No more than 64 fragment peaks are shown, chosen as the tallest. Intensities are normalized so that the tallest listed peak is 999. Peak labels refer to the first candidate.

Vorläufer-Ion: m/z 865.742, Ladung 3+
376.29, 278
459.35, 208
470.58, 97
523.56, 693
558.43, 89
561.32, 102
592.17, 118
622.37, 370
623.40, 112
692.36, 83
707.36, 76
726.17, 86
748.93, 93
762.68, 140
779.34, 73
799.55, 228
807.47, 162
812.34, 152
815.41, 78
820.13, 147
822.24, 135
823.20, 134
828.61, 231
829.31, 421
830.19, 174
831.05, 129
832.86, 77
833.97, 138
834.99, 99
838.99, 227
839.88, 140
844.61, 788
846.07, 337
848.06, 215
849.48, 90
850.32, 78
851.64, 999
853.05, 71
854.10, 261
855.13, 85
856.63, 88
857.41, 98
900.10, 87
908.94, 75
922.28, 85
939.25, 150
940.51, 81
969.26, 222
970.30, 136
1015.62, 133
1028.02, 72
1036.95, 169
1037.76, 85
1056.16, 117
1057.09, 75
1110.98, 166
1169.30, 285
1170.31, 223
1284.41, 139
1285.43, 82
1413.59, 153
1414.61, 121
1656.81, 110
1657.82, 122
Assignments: y1 (376.29); y2 (523.56); b3 or y12^3 (592.17); y3 (622.37); y3 iso1 (623.40); y4 (779.34); b5 (822.24); b12^2 (829.31); b13-H2O^2 (900.10); b13^2 (908.94); y5 (939.25); b6 (969.26); b6 iso1 (970.30); b15-H2O^2 (1028.02); b15^2 (1036.95); b9 (1284.41); b9 iso1 (1285.43); b10 (1413.59); b10 iso1 (1414.61); b12 (1656.81); b12 iso1 (1657.82)
Match: (+229.16)-YAQDDFSLDENEC(+57.02)R(+0.98)VM(+15.99)K(+229.16)
Probability correct: 0.90
Calculated monoisotopic mass: 2594.2035 Da; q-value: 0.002; Protein: Neuronal migration protein doublecortin (DCX, O43602); Protein positions: 259-275; Protein's organism: Homo sapiens; Measured neutral mass: 2594.204 Da; Stretches of unproven order: Y1-D5, S7-D9, N11-E12

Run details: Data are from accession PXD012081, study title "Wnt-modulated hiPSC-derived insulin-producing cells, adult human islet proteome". Source organism: Homo sapiens. The study tests whether modulating Wnt signalling (WNT3A, WNT4, WNT5A, WNT5B, WNT5A plus WNT5B, or the tankyrase inhibitor G007-LK) helps hiPSC-derived stage 7 insulin-producing cells mature toward adult human islets. Cells from three hiPSC lines at stages S6, S7 day 7, S7 day 14 and Wnt-modulated S7 cells, together with pooled adult human islets, were compared by TMT 11-plex global proteomics. Each LC-MS run is one basic-pH fraction of a multiplexed pool, so each run holds all conditions. The sample: run type: fraction series; material: hiPSC-derived pancreatic endocrine cells and adult pancreatic islets (mixed in TMT pool); extract: basic pH reversed-phase peptide fraction. The digesting enzyme was trypsin. Spectra from Orbitrap Fusion, fragmentation method CID. Fragment tolerance: 0.5 m/z.